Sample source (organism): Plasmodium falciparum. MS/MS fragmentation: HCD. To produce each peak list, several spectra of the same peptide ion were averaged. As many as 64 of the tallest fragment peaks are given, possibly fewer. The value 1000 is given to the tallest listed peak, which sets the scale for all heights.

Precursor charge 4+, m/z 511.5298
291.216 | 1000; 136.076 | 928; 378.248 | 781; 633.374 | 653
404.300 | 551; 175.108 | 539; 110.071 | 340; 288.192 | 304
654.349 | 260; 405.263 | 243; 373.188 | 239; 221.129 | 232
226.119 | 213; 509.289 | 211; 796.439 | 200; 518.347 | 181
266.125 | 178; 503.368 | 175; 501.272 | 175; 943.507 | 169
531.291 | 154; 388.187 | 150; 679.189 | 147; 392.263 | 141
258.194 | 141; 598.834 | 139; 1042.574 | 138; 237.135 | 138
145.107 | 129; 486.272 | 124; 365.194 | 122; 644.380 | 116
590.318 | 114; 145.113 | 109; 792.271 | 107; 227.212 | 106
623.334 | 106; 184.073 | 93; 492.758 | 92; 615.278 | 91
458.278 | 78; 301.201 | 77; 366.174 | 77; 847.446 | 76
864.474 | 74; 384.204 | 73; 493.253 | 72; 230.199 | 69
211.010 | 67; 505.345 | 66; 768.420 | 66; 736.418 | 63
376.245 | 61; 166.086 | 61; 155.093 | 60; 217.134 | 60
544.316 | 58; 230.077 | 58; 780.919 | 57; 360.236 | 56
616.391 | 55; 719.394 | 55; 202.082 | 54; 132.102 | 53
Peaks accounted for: 291.22: y1, 378.25: y2, 509.29: y3, 623.33: y4, 736.42: y5, 864.47: y6, 501.27: y7++, 258.19: b1, 405.26: b2, 518.35: b3, 633.37: b4, 796.44: b5, 943.51: b6, 1042.57: b7, 590.32: b8++, 654.35: b9++, 360.24: y2-H2O, 719.39: y5-NH3, 847.45: y6-NH3, 492.76: y7-NH3++, 230.20: a1, 237.14: int(VH), 266.13: int(HQ), 365.19: int(VHQ), 384.20: int(FVH), 493.25: int(HQIN), 110.07: imm(H), 136.08: imm(Y), 145.11: whole tag
Match: [+144.1021]-IFIDYFVHQINMSK[+144.1021]
Confidence: almost certain
Mods: an iTRAQ 4-plex tag on the N-terminus and an iTRAQ 4-plex tag on K14 | Chemical formula: C91[13C]6H147N21[15N]2O23S | Bonds covered: 13 of 13 | Stretches of unproven order: none